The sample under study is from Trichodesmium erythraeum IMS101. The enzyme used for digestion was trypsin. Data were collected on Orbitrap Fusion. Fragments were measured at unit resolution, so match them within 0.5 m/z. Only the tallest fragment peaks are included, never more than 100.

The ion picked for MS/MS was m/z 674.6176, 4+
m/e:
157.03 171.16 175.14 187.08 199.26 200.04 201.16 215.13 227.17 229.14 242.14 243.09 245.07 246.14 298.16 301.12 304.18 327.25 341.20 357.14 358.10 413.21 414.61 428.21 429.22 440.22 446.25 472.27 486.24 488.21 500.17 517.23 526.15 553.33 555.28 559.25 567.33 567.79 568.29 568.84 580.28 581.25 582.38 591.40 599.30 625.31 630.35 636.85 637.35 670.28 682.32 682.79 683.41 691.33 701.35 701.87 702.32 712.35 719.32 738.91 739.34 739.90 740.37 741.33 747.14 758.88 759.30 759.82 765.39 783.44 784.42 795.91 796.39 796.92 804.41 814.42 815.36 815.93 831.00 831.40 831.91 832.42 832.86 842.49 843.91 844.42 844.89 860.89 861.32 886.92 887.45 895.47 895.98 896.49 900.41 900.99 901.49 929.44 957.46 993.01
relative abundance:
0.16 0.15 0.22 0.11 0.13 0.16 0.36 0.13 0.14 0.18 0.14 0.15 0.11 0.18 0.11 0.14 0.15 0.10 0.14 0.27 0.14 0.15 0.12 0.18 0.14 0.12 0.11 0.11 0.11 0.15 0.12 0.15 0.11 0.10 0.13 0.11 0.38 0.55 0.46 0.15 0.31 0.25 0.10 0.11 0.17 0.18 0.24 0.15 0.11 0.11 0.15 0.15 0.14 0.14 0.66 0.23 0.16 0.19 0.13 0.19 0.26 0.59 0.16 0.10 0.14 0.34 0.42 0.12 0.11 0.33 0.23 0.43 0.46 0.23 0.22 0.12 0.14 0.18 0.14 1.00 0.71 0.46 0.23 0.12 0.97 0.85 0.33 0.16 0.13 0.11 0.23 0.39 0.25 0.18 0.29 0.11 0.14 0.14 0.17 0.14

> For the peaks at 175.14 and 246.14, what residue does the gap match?
Gap: 71.00 | Match: alanine (A) | Residue mass: 71.04

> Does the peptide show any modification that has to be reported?
The answer is no.

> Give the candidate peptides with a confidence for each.
ELQDIIAILGLDELSEDDRLVVAR - confident, 99%

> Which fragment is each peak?
175.14 -> y(1); 215.13 -> a(2); 243.09 -> b(2); 246.14 -> y(2); 486.24 -> b(4); 580.28 -> y(10) 2+; 599.30 -> b(5); 670.28 -> precursor-H2O 4+; 701.35 -> y(12) 2+; 712.35 -> b(6) or b(13) 2+; 759.30 -> y(13) 2+; 765.39 -> b(7)-H2O; 783.44 -> b(7); 815.36 -> y(14) 2+; 843.91 -> y(15) 2+; 900.41 -> y(16) 2+

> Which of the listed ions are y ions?
y1, y2, y10, y12, y13, y14, y15 and y16.

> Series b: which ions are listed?
b2, b4, b5 and b7.

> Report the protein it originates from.
ATP synthase subunit beta (atpD, Q10Z38), residues 390 to 413.